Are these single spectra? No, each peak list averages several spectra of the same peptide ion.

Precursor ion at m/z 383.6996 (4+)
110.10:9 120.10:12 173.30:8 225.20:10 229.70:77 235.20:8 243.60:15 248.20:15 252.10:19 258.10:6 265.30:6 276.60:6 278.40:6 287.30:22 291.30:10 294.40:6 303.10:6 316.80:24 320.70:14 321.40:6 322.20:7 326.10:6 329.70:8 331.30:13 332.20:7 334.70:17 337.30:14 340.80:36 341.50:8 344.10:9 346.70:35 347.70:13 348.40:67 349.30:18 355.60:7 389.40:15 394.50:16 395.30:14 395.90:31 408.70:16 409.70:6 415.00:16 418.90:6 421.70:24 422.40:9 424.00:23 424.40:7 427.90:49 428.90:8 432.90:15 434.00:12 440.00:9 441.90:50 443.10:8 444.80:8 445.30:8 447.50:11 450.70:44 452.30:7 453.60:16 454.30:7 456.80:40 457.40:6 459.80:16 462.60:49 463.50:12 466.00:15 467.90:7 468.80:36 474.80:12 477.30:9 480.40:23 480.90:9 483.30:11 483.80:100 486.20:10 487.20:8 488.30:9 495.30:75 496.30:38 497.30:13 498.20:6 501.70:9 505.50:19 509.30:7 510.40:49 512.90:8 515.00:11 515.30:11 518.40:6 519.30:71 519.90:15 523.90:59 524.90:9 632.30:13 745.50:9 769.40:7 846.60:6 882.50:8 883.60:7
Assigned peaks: 291.30 [y3 +GSK] | 348.40 [y4 +G] | 495.30 [y5 +F] | 632.30 [y6 +H] | 745.50 [y7 +I] | 846.60 [y8 +T] | 424.00 [y8²⁺] | 480.40 [y9²⁺ +I] | 523.90 [y10²⁺ +S] | 427.90 [y12³⁺ +PH] | 252.10 [b2 +HN] | 486.20 [b4 +PH] | 287.30 [b5²⁺ +S] | 394.50 [b7²⁺ +IT] | 450.70 [b8²⁺ +I] | 519.30 [b9²⁺ +H] | 346.70 [b9³⁺] | 395.90 [b10³⁺ +F] | 477.30 [y5-H2O] | 769.40 [b7-H2O] | 882.50 [b8-H2O] | 441.90 [b8-H2O²⁺] | 510.40 [b9-H2O²⁺] | 331.30 [b3-H2O or y4-NH3] | 110.10 [H immonium] | 120.10 [F immonium]
Likeliest peptide: HNPHSITIHFGGSK (prob. 99%)
Modifications: none | Elemental formula: C68H102N22O19 | Share of listed intensity explained: 41% | Bonds covered: 9 of 13 | Residues the ladder does not order: H1-N2, P3-H4, G12-K14

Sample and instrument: The sample originates from Schizosaccharomyces pombe. Fragmentation: CID. Expect fragment mass errors of up to 0.5 m/z.